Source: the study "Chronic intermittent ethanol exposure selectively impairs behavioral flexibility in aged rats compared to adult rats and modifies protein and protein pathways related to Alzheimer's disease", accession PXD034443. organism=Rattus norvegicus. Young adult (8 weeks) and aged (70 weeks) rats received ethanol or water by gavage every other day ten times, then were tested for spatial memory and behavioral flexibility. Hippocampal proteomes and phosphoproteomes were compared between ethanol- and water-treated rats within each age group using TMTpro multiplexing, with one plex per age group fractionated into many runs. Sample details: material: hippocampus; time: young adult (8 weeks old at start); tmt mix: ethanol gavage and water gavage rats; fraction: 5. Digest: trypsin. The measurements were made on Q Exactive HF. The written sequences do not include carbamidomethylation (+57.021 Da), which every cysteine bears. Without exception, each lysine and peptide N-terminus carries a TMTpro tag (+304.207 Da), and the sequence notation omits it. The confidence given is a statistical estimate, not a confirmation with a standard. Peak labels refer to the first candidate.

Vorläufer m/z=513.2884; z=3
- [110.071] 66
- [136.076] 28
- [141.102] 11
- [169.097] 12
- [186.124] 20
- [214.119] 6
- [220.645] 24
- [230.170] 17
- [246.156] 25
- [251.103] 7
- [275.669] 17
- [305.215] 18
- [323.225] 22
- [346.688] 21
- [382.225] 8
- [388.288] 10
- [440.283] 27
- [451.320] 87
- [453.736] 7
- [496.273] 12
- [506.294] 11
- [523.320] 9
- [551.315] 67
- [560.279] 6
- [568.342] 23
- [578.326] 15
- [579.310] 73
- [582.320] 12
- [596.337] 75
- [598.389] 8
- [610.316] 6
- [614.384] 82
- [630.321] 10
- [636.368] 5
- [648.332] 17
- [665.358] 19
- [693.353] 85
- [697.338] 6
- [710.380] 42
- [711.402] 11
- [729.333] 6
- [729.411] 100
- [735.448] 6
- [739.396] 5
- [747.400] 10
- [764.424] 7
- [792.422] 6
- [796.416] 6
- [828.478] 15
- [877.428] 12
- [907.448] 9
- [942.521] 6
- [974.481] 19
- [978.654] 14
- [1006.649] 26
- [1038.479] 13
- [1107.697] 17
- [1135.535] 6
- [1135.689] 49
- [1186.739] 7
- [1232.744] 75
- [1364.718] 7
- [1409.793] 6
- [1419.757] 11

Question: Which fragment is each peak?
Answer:
m/z 451.320: y1
m/z 614.384: y2
m/z 729.411: y3
m/z 828.478: y4
m/z 942.521: y5
m/z 596.337: b2
m/z 710.380: b3
m/z 711.402: y3-18
m/z 578.326: b2-18
m/z 579.310: b2-17
m/z 693.353: b3-17
m/z 792.422: b4-17
m/z 907.448: b5-17
m/z 568.342: a2
m/z 186.124: internal-NV-28
m/z 214.119: internal-NV
m/z 136.076: Imm-Y
m/z 305.215: whole tag

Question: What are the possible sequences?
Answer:
* QYNVDYK (firm)

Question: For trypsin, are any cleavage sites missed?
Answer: No missed cleavages.

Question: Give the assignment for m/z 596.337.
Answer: m/z 596.337 = b2; the first 2 residues (QY), charge 1+.